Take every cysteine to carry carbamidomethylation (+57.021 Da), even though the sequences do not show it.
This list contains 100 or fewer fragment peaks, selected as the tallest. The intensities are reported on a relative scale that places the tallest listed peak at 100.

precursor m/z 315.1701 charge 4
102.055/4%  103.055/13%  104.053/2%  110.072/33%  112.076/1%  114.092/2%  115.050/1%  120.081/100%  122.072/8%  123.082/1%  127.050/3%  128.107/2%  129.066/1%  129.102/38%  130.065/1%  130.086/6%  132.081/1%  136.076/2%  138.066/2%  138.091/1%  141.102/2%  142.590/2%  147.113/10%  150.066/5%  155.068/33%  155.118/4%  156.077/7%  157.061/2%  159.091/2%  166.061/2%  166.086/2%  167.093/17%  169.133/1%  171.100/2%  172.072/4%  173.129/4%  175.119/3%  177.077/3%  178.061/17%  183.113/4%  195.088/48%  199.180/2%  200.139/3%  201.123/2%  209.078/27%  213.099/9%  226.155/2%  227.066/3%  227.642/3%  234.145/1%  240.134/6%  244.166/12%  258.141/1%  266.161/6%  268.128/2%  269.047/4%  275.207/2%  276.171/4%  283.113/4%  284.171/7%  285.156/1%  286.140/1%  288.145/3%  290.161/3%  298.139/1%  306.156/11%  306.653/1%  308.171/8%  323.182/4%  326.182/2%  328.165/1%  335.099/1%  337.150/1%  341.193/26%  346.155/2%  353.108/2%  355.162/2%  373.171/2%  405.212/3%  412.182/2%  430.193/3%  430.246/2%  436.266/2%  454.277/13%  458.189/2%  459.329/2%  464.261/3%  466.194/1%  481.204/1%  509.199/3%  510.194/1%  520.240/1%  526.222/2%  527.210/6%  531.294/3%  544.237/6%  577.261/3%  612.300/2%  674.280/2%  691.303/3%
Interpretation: FKEDGNILGHK
Confidence in the match: 99%
Modified residues: none | Chemical formula: C56H88N16O17 | Calculated monoisotopic mass: 1256.6513 Da | Precursor error: -0.0 ppm | Cleavages seen: 9 of 10 | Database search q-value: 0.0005 | Measured neutral mass: 1256.651 Da | Peptide ends: one end was not made by the enzyme
Matched peaks: {"102.055": "Imm-E", "110.072": "Imm-H", "120.081": "Imm-F", "129.102": "y1-H2O", "130.086": "y1-NH3", "142.590": "y2^2+", "147.113": "y1", "171.100": "y3^2+", "227.642": "y4^2+", "266.161": "y2-H2O", "276.171": "b2", "284.171": "y2", "285.156": "y8^3+", "308.171": "int. LGH", "323.182": "y3-H2O", "337.150": "b6-H2O^2+", "341.193": "y3", "346.155": "b6^2+", "355.162": "int. KED-H2O", "373.171": "int. KED", "405.212": "b3", "430.193": "int. KEDG", "436.266": "y4-H2O", "454.277": "y4", "520.240": "b4", "577.261": "b5", "674.280": "b6-NH3", "691.303": "b6"}

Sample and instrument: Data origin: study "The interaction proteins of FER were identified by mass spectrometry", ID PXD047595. Sample organism: Arabidopsis thaliana. Recorded for this sample: genotype: FER-GFP transgenic; treatment: FER-GFP pull-down. Digestion: trypsin. Instrument: Q Exactive Plus; fragmentation: HCD.